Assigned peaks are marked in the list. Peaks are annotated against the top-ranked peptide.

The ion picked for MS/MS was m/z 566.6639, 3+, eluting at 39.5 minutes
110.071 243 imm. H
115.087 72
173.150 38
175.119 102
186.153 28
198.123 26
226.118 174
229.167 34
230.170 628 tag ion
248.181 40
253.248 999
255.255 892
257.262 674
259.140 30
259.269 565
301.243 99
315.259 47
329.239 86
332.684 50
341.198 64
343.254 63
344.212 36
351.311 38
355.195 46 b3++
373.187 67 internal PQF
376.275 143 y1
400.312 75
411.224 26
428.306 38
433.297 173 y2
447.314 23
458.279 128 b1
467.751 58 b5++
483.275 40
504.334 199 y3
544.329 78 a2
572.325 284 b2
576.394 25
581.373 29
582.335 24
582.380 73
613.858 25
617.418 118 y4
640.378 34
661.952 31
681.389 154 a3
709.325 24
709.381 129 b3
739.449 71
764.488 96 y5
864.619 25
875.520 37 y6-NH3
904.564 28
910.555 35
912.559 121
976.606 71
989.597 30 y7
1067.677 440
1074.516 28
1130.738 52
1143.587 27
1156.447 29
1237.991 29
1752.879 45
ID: [+229.1629]-K[+100.0160]NHPQFLAGK[+229.1629]
P(correct): 0.90
Mods: a TMT 6/10/11-plex tag on the N-terminus, succinylation on K1 and a TMT 6/10/11-plex tag on K10
Chemical formula: C72[13C]8H126N18[15N]2O20
Calculated mass: 1696.9666 Da
Mass error: +1.9 ppm
Share of listed intensity explained: 32%
Bonds covered: 8 of 9
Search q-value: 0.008
From protein: Cupin type-1 domain-containing protein (KIW84_024656, A0A9D5BCZ9)
Residues: 365-374
Taxon: Pisum sativum
Observed mass: 1696.970 Da

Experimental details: Species: Lathyrus oleraceus subsp. oleraceus. Conditions of this sample: material: seed protein isolate. Protein cleavage by trypsin. Mass spectrometer used: Q Exactive.